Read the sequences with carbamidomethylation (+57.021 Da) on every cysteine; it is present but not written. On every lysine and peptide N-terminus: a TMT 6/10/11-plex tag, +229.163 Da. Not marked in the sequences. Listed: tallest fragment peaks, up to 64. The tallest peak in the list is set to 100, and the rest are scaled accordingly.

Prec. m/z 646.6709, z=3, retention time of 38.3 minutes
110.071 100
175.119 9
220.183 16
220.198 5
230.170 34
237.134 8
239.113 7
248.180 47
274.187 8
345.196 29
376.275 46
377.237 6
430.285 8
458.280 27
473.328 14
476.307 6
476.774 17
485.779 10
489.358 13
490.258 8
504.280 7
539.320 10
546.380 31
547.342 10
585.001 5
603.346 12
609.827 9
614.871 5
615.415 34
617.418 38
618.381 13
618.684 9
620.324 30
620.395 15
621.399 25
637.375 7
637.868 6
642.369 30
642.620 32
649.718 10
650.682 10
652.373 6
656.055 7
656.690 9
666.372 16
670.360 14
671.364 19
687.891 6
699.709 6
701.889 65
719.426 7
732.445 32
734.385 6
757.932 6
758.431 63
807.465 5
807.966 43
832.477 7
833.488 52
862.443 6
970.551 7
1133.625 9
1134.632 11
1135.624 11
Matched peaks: 175.119 y1, 230.170 cleaved tag, 274.187 y2, 377.237 b1, 476.307 b2, 490.258 y4, 547.342 b3, 603.346 y5, 618.381 b4, 719.426 b5, 734.385 y6, 862.443 y7
Suggested sequence: FVAATNQDQMLSEVR
Conf.: 90%
Alternatives: none found
Elemental formula: C80[13C]4H137N22[15N]O27S; Calculated mass: 1936.9880 Da; Mass error: +1.5 ppm; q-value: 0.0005; Order taken from the database: N6-D8, S12-E13

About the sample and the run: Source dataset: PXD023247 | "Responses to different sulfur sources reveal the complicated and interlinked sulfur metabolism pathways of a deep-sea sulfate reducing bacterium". This sample is of Oceanidesulfovibrio marinus origin. The sample: run type: fraction series; strain: CS1; material: cells. Proteolysis: trypsin. Peptides were fragmented with HCD and the spectra were recorded on Q Exactive Plus.